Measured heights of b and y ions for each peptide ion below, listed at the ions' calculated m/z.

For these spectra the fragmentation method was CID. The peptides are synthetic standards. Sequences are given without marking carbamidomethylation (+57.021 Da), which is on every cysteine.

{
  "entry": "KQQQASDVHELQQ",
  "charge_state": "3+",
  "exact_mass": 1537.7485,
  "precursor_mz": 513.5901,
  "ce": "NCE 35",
  "mz": [147.076, 257.161, 275.135, 292.661, 336.177, 385.219, 393.691, 443.225, 478.228, 576.276, 584.315, 632.818, 641.805, 671.347, 696.847, 705.834, 786.374],
  "intensity": [30, 30, 20, 20, 20, 10, 20, 20, 20, 30, 10, 220, 40, 20, 999, 30, 10],
  "annotation": ["y1", "b2", "y2", "b5^2+", "b6^2+", "b3", "b7^2+", "b8^2+", "y8^2+", "b10^2+", "b5", "b11^2+", "y11^2+", "b6", "b12^2+", "y12^2+", "b7"]
}

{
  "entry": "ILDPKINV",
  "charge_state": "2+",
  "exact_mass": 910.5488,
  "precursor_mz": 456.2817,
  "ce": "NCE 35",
  "mz": [227.175, 342.202, 343.198, 397.742, 399.740, 439.255, 473.308, 570.361, 680.434, 685.388, 794.477, 798.472],
  "intensity": [380, 230, 70, 40, 20, 40, 10, 420, 10, 999, 50, 70],
  "annotation": ["b2", "b3", "y6^2+", "b7^2+", "y7^2+", "b4", "y4", "y5", "b6", "y6", "b7", "y7"]
}

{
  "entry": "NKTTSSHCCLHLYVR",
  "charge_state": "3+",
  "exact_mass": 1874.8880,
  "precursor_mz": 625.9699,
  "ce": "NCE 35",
  "mz": [243.145, 344.193, 437.251, 445.241, 458.701, 480.758, 532.273, 538.716, 550.335, 560.773, 595.258, 619.305, 663.788, 672.819, 687.394, 716.335, 720.330, 756.363, 766.858, 800.478, 801.861, 817.382, 851.395, 881.430, 960.508, 1120.539],
  "intensity": [60, 40, 70, 10, 10, 30, 30, 30, 80, 90, 60, 90, 40, 70, 70, 70, 40, 30, 440, 40, 30, 999, 60, 20, 30, 20],
  "annotation": ["b2", "b3", "y3", "b4", "b8^2+", "y7^2+", "b5", "b9^2+", "y4", "y8^2+", "b10^2+", "b6", "b11^2+", "y10^2+", "y5", "y11^2+", "b12^2+", "b7", "y12^2+", "y6", "b13^2+", "y13^2+", "b14^2+", "y14^2+", "y7", "y8"]
}